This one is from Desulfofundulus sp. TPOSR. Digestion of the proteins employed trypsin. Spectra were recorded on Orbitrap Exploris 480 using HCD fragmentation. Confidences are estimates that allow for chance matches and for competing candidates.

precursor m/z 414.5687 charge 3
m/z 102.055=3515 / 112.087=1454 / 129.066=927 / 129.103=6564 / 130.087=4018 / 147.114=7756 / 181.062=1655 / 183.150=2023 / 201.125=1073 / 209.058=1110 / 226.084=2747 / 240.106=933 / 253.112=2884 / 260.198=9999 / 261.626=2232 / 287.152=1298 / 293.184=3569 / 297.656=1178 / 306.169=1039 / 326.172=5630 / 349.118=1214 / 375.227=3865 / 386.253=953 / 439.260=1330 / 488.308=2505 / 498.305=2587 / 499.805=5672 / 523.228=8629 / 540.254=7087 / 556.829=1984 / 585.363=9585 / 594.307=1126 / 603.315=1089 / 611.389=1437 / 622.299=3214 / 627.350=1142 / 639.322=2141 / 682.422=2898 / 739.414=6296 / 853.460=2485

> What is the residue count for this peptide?
Its length is 11 residues.

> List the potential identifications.
1. ENGTRVPIDLK: 99%

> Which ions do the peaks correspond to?
- a1, 102.055
- Imm-R-NH3, 112.087
- y1-H2O, 129.103
- y1-NH3, 130.087
- y1, 147.114
- b2-H2O, 226.084
- y2, 260.198
- y5++, 293.184
- internal-PID, 326.172
- y3, 375.227
- internal-PIDL, 439.260
- y4, 488.308
- y9++, 499.805
- b5-H2O, 540.254
- y10++, 556.829
- y5, 585.363
- b6-H2O, 639.322